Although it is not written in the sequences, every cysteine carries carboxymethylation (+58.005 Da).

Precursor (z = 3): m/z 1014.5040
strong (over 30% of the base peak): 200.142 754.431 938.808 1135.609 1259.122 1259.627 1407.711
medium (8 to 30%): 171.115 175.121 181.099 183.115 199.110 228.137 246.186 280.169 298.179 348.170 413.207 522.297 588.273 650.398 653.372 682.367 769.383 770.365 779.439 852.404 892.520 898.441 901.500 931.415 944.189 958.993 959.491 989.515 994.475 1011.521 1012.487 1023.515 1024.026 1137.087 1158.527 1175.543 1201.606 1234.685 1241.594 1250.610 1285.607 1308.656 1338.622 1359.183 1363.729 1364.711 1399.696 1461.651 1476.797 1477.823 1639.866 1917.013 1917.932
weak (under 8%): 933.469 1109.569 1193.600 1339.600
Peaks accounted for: 246.186 -> y(2) +VK, 522.297 -> y(4) +FE, 650.398 -> y(5) +K, 779.439 -> y(6) +E, 892.520 -> y(7) +L, 1135.609 -> y(9) +NE, 1234.685 -> y(10) +V, 1363.729 -> y(11) +E, 682.367 -> y(11)^2+, 1476.797 -> y(12) +L, 1639.866 -> y(13) +Y, 1917.013 -> y(15) +NY, 958.993 -> y(15)^2+, 1023.515 -> y(16)^2+ +E, 1137.087 -> y(18)^2+ +NL, 1201.606 -> y(19)^2+ +E, 1259.122 -> y(20)^2+ +N[Deamidated], 1308.656 -> y(21)^2+ +V, 1359.183 -> y(22)^2+ +T, 1407.711 -> y(23)^2+ +P, 938.808 -> y(23)^3+, 228.137 -> b(2) +NI, 769.383 -> b(7), 1250.610 -> y(20)-NH3^2+, 200.142 -> a(2), 171.115 -> PT-CO internal, 181.099 -> PT-H2O internal, 199.110 -> PT internal, 280.169 -> PTV-H2O internal, 298.179 -> PTV internal, 413.207 -> PTVN[Deamidated] internal, 959.491 -> y(15)^2+ M+1, 1024.026 -> y(16)^2+ M+1, 1259.627 -> y(20)^2+ M+1
Rank 1: NIPTVN[Deamidated]ENLENYYLEVNELEKFEVK (confidence 0.99)
Elemental formula: C137H209N31O47; Mass error: -0.5 ppm; Intensity explained: 63%; Backbone bonds with an ion: 18 of 24; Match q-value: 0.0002; Order not shown by the fragments: N1-I2, N8-L9, N11-Y12, N17-E18, F22-E23, V24-K25

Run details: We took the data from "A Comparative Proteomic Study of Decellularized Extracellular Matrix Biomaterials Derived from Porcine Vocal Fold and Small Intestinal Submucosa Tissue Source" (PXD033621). Organism(s): Sus scrofa. Conditions of this sample: material: small intestinal submucosa; treatment: decellularized (commercial). The digest was prepared with trypsin. Instrument: Orbitrap Fusion.